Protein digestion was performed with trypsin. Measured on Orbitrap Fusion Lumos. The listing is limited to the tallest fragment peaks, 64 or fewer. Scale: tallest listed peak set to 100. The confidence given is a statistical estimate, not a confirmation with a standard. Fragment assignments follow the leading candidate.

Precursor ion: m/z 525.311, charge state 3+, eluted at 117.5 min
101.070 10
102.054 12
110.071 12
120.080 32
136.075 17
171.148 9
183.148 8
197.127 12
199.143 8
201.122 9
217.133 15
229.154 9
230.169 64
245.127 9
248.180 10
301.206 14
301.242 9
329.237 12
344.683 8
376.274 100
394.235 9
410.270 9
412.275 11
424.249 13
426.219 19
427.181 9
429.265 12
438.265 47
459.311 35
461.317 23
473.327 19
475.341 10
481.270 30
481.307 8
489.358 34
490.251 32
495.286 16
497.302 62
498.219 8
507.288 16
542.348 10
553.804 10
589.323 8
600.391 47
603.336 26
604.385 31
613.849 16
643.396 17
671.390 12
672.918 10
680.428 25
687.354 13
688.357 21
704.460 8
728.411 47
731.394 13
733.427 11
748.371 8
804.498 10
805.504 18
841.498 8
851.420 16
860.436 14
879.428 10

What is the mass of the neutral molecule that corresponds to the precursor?
A neutral mass of 1572.911 Da follows from (m/z − 1.00728) × 3.

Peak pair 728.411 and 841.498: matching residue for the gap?
The difference is 113.087, which corresponds to leucine or isoleucine (L/I), residue mass 113.084.

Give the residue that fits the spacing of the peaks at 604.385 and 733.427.
The distance between the peaks is 129.042, which fits the residue mass of glutamate (E), 129.043.

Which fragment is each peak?
y1 376.274, y2 489.358, y3 604.385, y4 733.427, b2 429.265, b3 542.348, b4 671.390, b5 728.411, b6 841.498, a4 643.396, imm. Q 101.070, imm. E 102.054, intact tag 230.169

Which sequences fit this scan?
[TMT6plex]-QALEGLEDLK[TMT6plex]
Estimated probability: 98%

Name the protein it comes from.
Histidine--tRNA ligase, cytoplasmic (HARS1, A0ABI8AAL7), residues 294 to 303.

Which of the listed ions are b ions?
b2, b3, b4, b5 and b6.

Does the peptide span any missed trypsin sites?
Zero missed sites.

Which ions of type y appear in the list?
y1, y2, y3 and y4.